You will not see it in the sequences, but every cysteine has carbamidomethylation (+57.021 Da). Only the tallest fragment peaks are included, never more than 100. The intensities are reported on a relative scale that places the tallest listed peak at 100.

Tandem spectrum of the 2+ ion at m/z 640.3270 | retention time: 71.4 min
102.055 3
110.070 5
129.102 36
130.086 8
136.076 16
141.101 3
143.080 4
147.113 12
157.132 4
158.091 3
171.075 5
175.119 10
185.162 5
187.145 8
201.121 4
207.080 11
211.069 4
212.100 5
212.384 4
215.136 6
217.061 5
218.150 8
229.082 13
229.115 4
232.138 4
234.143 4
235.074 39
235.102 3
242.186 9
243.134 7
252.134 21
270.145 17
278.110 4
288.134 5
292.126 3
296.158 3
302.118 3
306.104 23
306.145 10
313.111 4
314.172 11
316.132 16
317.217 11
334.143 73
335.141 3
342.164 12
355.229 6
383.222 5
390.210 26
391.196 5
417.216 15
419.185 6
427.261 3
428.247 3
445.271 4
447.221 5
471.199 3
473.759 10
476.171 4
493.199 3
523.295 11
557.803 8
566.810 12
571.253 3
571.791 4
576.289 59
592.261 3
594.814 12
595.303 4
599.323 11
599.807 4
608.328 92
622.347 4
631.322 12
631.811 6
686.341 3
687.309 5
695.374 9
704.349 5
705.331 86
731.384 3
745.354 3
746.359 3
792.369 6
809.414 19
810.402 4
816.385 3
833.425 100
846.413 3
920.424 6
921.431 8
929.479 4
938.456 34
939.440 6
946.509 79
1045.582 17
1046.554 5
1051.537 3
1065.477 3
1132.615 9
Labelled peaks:
y1 +R: 175.119
y2 +G: 232.138
y4 +GT: 390.210
y5 +W: 576.289
y6 +E: 705.331
y7 +K: 833.425
y7(2+): 417.216
y8 +I: 946.509
y8(2+): 473.759
y9 +V: 1045.582
y9(2+): 523.295
y10 +S: 1132.615
y10(2+): 566.810
b2 +M[+15.9949]S: 235.074
b3 +V: 334.143
y1-NH3: 158.091
y8-NH3: 929.479
y10-H2O(2+): 557.803
b2-CH4SO: 171.075
b2-H2O: 217.061
b3-CH4SO: 270.145
b3-H2O: 316.132
a2: 207.080
a3: 306.145
p-CH4SO(2+): 608.328
p-H2O(2+): 631.322
p-NH3(2+): 631.811
int IK: 242.186
imm(E): 102.055
Peptide: M[+15.9949]SVIKEWGTGR (0.99)
Molecular formula: C55H90N16O17S; Calculated monoisotopic mass: 1278.6391 Da; Bonds covered: 9 of 10; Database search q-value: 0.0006; Specificity: one end was not made by the enzyme; Order not fixed by the main ion series: G8-T9

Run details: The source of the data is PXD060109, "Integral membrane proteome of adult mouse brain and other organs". The material is from Mus musculus. Experimental condition: genotype: wild type; material: skeletal muscle; extract: integral membrane fraction (carbonate-extracted); time: adult. Peptides were generated by digestion with trypsin.